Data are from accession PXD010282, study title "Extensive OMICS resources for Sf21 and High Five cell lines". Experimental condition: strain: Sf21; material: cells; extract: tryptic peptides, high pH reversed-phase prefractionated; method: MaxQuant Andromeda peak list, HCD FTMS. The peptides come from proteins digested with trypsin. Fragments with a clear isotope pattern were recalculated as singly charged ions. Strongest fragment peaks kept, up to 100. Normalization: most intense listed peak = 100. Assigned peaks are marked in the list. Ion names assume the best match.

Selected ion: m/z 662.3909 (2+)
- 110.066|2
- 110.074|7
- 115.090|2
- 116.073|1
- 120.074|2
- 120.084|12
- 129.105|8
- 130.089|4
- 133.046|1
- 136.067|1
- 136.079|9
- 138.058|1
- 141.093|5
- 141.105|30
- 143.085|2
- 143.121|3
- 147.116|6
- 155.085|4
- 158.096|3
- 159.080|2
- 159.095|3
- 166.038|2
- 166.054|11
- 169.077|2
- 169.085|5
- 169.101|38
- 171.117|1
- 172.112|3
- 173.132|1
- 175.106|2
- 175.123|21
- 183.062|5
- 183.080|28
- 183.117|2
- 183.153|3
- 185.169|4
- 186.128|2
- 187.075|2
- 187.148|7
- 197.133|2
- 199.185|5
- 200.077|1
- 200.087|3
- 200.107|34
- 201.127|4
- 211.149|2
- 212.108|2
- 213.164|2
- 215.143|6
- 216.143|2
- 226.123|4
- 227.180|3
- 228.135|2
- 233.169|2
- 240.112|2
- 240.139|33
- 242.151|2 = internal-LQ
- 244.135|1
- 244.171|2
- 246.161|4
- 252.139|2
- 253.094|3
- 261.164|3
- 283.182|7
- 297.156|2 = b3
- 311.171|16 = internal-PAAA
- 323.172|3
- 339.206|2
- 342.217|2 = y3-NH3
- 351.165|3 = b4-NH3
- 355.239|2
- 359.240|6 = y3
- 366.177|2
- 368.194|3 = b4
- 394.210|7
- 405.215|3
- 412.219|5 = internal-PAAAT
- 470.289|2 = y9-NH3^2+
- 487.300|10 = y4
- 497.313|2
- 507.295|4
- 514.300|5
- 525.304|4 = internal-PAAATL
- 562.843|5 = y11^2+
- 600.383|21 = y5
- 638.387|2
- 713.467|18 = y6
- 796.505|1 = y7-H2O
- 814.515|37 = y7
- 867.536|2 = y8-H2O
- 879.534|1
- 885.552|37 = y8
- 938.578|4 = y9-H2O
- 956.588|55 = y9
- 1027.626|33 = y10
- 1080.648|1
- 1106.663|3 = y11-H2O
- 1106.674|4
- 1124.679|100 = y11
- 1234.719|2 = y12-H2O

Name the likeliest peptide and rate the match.
1. AQPAAATLLQLAR, 99%

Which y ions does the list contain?
y3, y4, y5, y6, y7, y8, y9, y10 and y11.

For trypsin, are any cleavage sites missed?
Missed sites: 0.